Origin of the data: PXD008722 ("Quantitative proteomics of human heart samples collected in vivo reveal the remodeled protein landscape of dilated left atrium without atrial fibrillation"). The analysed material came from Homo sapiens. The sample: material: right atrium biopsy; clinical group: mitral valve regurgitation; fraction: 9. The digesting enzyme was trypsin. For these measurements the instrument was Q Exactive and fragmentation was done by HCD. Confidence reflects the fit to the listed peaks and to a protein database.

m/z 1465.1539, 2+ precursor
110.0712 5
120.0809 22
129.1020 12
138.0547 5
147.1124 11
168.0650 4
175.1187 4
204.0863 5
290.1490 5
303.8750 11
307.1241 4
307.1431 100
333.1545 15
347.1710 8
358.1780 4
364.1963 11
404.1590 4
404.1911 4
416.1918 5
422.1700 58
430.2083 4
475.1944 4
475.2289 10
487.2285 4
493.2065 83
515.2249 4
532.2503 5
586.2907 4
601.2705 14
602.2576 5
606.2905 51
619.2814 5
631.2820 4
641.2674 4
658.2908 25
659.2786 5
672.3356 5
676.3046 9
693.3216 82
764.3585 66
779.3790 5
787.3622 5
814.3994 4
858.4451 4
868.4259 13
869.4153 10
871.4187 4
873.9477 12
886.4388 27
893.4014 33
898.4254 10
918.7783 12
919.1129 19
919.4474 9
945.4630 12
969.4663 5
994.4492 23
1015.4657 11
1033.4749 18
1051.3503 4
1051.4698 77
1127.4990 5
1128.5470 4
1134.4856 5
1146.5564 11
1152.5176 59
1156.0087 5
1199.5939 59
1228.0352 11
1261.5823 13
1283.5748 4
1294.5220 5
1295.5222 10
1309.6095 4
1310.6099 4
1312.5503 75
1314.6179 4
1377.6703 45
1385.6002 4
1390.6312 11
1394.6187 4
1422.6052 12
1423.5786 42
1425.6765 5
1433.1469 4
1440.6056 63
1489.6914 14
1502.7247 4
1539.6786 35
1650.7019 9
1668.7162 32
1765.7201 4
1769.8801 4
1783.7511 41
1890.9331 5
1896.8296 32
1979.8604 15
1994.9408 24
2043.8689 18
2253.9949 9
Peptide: AAFGQGSGPIM(+15.99)LDEVQC(+57.02)TGTEASLADC(+57.02)K
Certainty: very strong, 99%
Formula: C120H193N33O46S3
Theoretical neutral mass: 2928.2940 Da
Share of listed intensity explained: 80%
Protein: Galectin-3-binding protein (LGALS3BP, Q08380)
Residues: 77-104
Order taken from the database: A1-F3, P9-I10
Fragment assignments: 120.0809 -> F immonium | 129.1020 -> y1-H2O+ | 147.1124 -> y1+ | 290.1490 -> b3+ | 307.1431 -> y2+ | 333.1545 -> int(FGQ) | 347.1710 -> b4+ | 358.1780 -> int(PIM(+15.99)) | 404.1590 -> y3-H2O+ | 404.1911 -> int(AFGQ) | 422.1700 -> y3+ | 475.1944 -> y4-H2O+ | 475.2289 -> b5+ | 493.2065 -> y4+ | 515.2249 -> b6-NH3+ | 532.2503 -> b6+ | 586.2907 -> int(PIM(+15.99)LD) | 601.2705 -> b7-H2O+ | 602.2576 -> b7-NH3+ | 606.2905 -> y5+ | 619.2814 -> b7+ | 658.2908 -> b8-H2O+ | 659.2786 -> b8-NH3+ | 676.3046 -> b8+ | 693.3216 -> y6+ | 764.3585 -> y7+ | 858.4451 -> a10+ | 868.4259 -> b10-H2O+ | 869.4153 -> b10-NH3+ | 886.4388 -> b10+ | 893.4014 -> y8+ | 994.4492 -> y9+ | 1015.4657 -> b11-H2O+ | 1033.4749 -> b11+ | 1051.4698 -> y10+ | 1127.4990 -> y20++ | 1128.5470 -> b12-H2O+ | 1146.5564 -> b12+ | 1152.5176 -> y11+ | 1156.0087 -> y21++ | 1228.0352 -> y23++ | 1261.5823 -> b13+ | 1295.5222 -> y12-NH3+ | 1312.5503 -> y12+ | 1385.6002 -> y26-NH3++ | 1390.6312 -> b14+ | 1422.6052 -> y13-H2O+ | 1423.5786 -> y13-NH3+ | 1433.1469 -> prec-CH4SO++ | 1440.6056 -> y13+ | 1489.6914 -> b15+ | 1539.6786 -> y14+ | 1650.7019 -> y15-H2O+ | 1668.7162 -> y15+ | 1765.7201 -> y16-H2O+ | 1783.7511 -> y16+ | 1896.8296 -> y17+ | 1979.8604 -> y18-CH4SO+ | 2043.8689 -> y18+ | 2253.9949 -> y20+